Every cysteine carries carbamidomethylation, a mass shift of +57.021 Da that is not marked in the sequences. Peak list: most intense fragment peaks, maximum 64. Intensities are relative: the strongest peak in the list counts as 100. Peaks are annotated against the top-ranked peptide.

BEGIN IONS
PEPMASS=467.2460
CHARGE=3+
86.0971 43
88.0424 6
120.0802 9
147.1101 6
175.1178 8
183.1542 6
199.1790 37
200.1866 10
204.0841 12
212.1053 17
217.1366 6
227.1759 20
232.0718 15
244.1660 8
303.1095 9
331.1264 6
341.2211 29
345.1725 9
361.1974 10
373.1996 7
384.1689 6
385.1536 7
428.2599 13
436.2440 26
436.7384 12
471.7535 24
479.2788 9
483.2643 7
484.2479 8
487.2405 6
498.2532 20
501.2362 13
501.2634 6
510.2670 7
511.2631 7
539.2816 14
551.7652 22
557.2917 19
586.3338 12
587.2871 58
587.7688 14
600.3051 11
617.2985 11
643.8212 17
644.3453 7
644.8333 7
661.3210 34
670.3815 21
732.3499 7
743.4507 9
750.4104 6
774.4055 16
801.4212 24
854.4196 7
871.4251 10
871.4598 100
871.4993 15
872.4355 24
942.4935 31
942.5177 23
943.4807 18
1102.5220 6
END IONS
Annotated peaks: y1 +R = 175.1178, y2 +W = 361.1974, y3 +H = 498.2532, y4 +Y = 661.3210, y5 +L = 774.4055, y6 +P = 871.4598, y7 +A = 942.4935, y7(2+) = 471.7535, y8 +C = 1102.5220, y8(2+) = 551.7652, y9(2+) +A = 587.2871, y10(2+) +L = 643.8212, b2 +IL = 227.1759, y6-17 = 854.4196, b5-18 = 511.2631, a2 = 199.1790, int. ACA = 303.1095, imm L/I = 86.0971
Top hit: ILACAPLYHWR
How sure: 0.99
Mods: only the fixed ones; Protein: Integrin alpha-V (ITGAV, P06756); Species: Homo sapiens; Order taken from the database: none

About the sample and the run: The sample is from Homo sapiens. Digestion of the proteins employed trypsin. These spectra were measured on TripleTOF 5600.